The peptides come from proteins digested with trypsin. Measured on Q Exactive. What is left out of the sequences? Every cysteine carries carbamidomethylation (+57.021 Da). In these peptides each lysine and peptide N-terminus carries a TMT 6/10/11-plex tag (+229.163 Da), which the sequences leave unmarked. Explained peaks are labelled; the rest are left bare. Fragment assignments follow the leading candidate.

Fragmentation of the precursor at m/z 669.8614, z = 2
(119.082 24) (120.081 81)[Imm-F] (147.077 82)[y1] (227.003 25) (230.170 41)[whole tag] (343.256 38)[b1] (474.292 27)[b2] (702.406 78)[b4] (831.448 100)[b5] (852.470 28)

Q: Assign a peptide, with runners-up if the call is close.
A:
#1 IMLDEFITQ 99%

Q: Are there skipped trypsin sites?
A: Missed cleavages: none.

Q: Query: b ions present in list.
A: b1, b2, b4 and b5.

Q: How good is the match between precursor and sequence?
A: theoretical_mz=669.8625; error=-1.6 ppm.